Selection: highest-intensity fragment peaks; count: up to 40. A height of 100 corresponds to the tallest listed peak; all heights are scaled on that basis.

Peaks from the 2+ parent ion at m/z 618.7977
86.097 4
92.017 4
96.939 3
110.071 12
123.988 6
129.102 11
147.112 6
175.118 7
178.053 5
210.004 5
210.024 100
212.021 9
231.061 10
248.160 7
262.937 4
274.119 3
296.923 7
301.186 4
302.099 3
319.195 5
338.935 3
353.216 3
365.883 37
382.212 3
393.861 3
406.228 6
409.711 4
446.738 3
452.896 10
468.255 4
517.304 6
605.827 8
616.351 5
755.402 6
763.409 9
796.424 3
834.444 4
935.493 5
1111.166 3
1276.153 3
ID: DDATAFNAQKR
Confidence: high, 90%
Mods: none
Formula: C51H81N17O19
Monoisotopic mass: 1235.5895 Da
Precursor error: -7.0 ppm
Matched intensity: 14%
Bonds covered: 6 of 10
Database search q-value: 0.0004
Source protein: Phosphoribosylaminoimidazole-succinocarboxamide synthase (purC, A0A0K2G9W0)
Organism: Nitrospira moscoviensis
Residues whose order the peaks leave open: N7-K10
Peak identities: y1 175.118, y5 616.351, y6 763.409, y6 2+ 382.212, y7 834.444, y8 935.493, y8 2+ 468.255, b2 231.061, b3 302.099

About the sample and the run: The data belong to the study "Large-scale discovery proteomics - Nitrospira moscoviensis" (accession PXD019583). The sample originates from Nitrospira moscoviensis. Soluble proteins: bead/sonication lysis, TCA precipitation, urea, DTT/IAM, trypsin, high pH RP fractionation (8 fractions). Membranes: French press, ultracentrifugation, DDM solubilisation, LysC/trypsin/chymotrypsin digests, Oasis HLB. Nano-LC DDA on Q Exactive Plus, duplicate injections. Conditions of this sample: run type: fraction series; strain: M-1; genome: NZ_CP011801.1; material: cells; medium: NOB mineral salts medium with nitrite; setting: membrane bioreactor, steady state; extract: soluble protein fraction, high pH reversed-phase fractionated; fraction: high pH fraction 2. Proteins were digested with trypsin.